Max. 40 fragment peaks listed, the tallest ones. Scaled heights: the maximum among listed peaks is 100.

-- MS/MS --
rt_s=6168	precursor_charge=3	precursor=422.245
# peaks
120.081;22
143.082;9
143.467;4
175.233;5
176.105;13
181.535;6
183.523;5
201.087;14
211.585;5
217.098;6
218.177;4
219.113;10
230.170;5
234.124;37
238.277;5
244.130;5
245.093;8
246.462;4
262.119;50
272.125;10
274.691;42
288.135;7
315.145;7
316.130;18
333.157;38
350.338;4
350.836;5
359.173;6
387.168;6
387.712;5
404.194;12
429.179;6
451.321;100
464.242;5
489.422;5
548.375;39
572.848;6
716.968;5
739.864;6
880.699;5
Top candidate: NFAAELAPK[+304.2071]
P(correct): 0.99
Modified residues: a TMTpro tag on K9
Chemical formula: C52[13C]7H94N12[15N]2O16
Backbone bonds with an ion: 5 of 8
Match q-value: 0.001
Organism: Mus musculus
Neutral mass: 1263.713 Da
Residues whose order the peaks leave open: N1-F2, E5-A7
What each peak is:
y1: 451.321
y2: 548.375
y2(2+): 274.691
b2: 262.119
b3: 333.157
b4: 404.194
b2-NH3: 245.093
b3-H2O: 315.145
b3-NH3: 316.130
b4-NH3: 387.168
a2: 234.124
AA internal: 143.082
AE internal: 201.087
FA internal: 219.113
AAE internal: 272.125
imm F: 120.081

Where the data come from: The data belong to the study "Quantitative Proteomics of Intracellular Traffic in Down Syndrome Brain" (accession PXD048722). Source species: Mus musculus. Sample conditions: strain: Ts65Dn x B6C3F1 offspring; material: cerebral cortex synaptic fraction; extract: Triton-insoluble synaptic fraction. Enzymatic digestion was performed using trypsin. The instrument in this experiment was Orbitrap Fusion.